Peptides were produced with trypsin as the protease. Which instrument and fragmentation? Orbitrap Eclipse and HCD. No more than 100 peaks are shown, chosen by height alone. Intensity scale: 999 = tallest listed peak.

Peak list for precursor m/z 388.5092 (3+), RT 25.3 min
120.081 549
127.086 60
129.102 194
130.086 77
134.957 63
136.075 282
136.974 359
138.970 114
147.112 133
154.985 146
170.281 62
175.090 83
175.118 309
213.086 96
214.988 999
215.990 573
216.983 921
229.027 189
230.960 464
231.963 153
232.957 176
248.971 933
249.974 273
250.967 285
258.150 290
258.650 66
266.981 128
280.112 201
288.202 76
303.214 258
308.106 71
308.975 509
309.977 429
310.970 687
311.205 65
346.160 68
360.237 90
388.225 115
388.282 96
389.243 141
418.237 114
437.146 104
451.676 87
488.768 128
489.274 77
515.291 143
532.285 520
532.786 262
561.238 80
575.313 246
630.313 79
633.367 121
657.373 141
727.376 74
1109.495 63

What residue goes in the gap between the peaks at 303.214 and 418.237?
They sit 115.023 apart, and that matches aspartate (D) (residue mass 115.027).

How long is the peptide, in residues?
9 amino acid residues.

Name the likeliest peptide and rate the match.
C(+57.02)FEPDPDKR
Match confidence: 99%
Competing matches: none found

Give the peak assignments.
- Imm-F, 120.08
- y1, 175.12
- y4^2+, 258.15
- y4^2+ iso1, 258.65
- a2, 280.11
- y2, 303.21
- b2, 308.11
- y3, 418.24
- b3, 437.15
- y4, 515.29
- y5, 630.31
- y6, 727.38

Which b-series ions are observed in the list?
b2 and b3.

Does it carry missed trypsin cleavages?
1, C-terminal to K8.

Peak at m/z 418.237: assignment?
m/z 418.237 = y3; the last 3 residues (DKR), charge 1+.